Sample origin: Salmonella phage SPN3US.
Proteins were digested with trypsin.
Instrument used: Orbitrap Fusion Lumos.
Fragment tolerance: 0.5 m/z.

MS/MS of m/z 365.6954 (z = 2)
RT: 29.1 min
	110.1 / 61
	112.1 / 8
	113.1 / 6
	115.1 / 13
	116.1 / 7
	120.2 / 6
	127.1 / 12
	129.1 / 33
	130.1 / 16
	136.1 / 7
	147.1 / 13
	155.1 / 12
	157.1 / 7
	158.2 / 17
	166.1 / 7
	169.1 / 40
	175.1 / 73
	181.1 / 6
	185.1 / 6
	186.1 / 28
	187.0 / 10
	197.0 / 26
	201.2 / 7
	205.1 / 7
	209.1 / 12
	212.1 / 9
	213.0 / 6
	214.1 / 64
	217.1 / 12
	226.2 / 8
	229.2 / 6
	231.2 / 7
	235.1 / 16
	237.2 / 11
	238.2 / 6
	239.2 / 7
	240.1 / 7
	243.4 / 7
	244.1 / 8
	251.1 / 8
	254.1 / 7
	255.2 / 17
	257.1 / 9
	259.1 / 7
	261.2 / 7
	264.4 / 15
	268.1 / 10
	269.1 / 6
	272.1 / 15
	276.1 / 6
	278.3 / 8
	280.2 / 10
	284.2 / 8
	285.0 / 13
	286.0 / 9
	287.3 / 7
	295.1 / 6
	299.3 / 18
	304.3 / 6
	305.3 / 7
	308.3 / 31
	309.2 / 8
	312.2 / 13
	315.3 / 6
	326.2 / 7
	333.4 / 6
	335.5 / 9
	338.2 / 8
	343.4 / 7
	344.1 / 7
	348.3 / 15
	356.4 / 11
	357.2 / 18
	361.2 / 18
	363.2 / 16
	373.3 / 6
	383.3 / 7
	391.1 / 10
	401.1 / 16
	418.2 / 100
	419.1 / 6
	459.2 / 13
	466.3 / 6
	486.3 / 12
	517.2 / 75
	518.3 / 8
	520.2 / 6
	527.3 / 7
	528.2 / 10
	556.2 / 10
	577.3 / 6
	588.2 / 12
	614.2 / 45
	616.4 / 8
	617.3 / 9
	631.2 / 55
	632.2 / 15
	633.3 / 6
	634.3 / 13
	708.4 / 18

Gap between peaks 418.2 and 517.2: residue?
For a gap of 99.0, the match is valine (V), with residue mass 99.1.

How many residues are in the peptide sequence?
7 residues in total.

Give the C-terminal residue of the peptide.
Arginine (R)

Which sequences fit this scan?
VNVGGER
Estimated confidence: 99%

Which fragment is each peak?
418.2 is y4; 517.2 is y5; 175.1 is y1; 214.1 is b2; 631.2 is y6; 614.2 is y6-NH3; 186.1 is a2; 197.0 is b2-NH3; 361.2 is y3; 401.1 is y4-NH3; 632.2 is y6 13C; 556.2 is b6; 518.3 is y5 13C; 157.1 is y1-H2O; 344.1 is y3-NH3; 419.1 is y4 13C; 295.1 is b3-H2O